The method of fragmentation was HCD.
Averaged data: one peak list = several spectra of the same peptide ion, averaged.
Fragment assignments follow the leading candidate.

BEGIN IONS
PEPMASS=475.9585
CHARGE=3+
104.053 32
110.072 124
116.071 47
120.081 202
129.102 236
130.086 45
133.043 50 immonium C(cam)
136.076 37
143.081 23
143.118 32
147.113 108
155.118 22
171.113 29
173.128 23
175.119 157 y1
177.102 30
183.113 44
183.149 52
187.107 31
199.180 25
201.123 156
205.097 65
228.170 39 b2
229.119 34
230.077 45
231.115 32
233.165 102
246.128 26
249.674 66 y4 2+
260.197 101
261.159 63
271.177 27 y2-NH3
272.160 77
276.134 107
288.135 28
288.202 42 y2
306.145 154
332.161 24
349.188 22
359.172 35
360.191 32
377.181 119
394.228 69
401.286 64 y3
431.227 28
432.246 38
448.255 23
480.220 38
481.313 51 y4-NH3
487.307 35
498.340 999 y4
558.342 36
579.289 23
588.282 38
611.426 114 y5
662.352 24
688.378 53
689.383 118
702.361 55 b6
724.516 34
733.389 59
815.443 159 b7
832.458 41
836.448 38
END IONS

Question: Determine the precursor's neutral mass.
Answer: The neutral mass is 1424.854 Da, from (m/z − 1.00728) × 3.

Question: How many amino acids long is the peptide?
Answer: Length: 12 residues.

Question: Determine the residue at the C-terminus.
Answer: Arginine (R)

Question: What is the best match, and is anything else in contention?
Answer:
#1 KVKDAC[Carbamidomethyl]LLPLLR, 99%

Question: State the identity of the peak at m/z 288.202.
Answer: m/z 288.202 is y2: the last 2 residues (LR), charge 1+.

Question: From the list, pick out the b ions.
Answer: b2, b6 and b7.

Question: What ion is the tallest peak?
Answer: m/z 498.340 corresponds to y4, i.e. the last 4 residues (PLLR), charge 1+.

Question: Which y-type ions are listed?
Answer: y1, y2, y3, y4 and y5.